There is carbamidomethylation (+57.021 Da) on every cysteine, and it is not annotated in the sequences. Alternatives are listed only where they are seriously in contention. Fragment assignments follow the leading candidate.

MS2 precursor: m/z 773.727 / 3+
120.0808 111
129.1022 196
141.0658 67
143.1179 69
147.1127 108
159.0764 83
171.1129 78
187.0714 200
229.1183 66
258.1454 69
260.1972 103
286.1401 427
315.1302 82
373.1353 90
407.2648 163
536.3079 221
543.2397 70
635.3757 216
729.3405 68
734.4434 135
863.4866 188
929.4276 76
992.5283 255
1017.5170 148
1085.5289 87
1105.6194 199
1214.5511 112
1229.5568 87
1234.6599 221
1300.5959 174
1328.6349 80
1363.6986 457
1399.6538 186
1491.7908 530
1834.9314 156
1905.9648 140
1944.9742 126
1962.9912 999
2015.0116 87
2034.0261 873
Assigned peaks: y1 at 147.1127 | y2 at 260.1972 | y3 at 407.2648 | y4 at 536.3079 | y5 at 635.3757 | y6 at 734.4434 | y7 at 863.4866 | y8 at 992.5283 | y9 at 1105.6194 | y10 at 1234.6599 | y11 at 1363.6986 | y12 at 1491.7908 | y15 at 1834.9314 | y16 at 1905.9648 | y17 at 1962.9912 | y18 at 2034.0261 | y18²⁺ at 1017.5170 | b2 at 187.0714 | b3 at 286.1401 | b12 at 1214.5511 | y1-H2O at 129.1022 | y17-H2O at 1944.9742 | a2 at 159.0764 | a3 at 258.1454 | int VA-CO at 143.1179 | int VA at 171.1129 | int EV at 229.1183 | int AGAD at 315.1302 | int GADE at 373.1353 | imm(F) at 120.0808
Top hit: ADVAGADEVKEELEEVVEFLK
Estimated confidence: 0.99
Mods: none
Monoisotopic mass: 2318.1529 Da
Share of listed intensity explained: 87%
Observed mass: 2318.159 Da
Cleavage: one end was not made by the enzyme

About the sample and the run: Digestion was done with trypsin. Instrument used: Orbitrap Exploris 480.